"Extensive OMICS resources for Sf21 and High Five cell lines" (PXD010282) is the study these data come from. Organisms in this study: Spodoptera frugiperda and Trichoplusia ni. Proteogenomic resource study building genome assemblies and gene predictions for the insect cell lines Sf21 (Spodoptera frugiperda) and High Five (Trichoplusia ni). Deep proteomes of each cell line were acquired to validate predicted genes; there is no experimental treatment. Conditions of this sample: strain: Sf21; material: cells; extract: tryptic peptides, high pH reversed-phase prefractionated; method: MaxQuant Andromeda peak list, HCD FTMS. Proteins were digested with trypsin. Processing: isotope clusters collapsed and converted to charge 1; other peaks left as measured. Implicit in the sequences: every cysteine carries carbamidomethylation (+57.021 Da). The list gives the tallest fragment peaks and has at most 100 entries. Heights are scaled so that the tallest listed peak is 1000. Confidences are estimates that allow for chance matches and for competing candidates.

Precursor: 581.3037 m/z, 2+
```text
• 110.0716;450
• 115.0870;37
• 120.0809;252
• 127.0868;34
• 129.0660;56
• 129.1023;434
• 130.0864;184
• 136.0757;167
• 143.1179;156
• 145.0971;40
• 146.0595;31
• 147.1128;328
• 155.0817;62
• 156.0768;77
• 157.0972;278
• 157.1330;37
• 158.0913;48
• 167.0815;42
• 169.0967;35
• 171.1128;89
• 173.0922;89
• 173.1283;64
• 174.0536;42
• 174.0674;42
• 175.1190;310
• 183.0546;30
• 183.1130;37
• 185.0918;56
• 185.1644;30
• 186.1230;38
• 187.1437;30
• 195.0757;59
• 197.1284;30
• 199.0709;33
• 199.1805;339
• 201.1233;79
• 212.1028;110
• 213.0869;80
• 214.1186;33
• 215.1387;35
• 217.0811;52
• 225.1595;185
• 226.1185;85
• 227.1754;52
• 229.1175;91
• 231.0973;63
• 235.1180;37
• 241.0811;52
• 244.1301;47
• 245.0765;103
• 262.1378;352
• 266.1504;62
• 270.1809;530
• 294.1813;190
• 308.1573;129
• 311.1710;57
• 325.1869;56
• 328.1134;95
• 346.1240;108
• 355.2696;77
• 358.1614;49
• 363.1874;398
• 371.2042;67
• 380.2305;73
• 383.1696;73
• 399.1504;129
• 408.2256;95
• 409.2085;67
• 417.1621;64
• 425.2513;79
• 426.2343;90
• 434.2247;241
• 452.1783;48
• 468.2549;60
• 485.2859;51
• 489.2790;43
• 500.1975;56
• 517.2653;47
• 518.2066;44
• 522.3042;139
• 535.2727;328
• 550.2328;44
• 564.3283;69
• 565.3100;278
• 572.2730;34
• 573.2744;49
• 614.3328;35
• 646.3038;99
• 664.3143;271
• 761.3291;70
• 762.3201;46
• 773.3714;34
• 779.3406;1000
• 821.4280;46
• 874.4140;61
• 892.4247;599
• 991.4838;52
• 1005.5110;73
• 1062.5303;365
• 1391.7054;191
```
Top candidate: VGLIDETATDK
Confidence in the match: high, 99%
Calculated mass: 1160.5925 Da
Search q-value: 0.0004
Neutral mass: 1160.593 Da
Stretches of unproven order: none
Marked peaks: 129.1023 a2 | 130.0864 y1-NH3 | 143.1179 internal GL-CO | 145.0971 internal TA-CO | 147.1128 y1 | 155.0817 internal TA-H2O | 157.0972 b2 | 171.1128 internal GL | 173.0922 internal TA | 199.0709 internal TD-H2O | 199.1805 internal LI-CO | 201.1233 internal ID-CO | 213.0869 internal ET-H2O | 217.0811 internal TD | 227.1754 internal LI | 229.1175 internal ID | 231.0973 internal ET | 244.1301 y2-H2O | 245.0765 internal DE | 262.1378 y2 | 270.1809 b3 | 328.1134 internal DET-H2O | 346.1240 internal DET | 358.1614 internal IDE | 363.1874 y3 | 417.1621 internal DETA | 434.2247 y4 | 517.2653 y5-H2O | 535.2727 y5 | 646.3038 y6-H2O | 664.3143 y6 | 761.3291 y7-H2O | 762.3201 y7-NH3 | 779.3406 y7 | 874.4140 y8-H2O | 892.4247 y8 | 1005.5110 y9 | 1062.5303 y10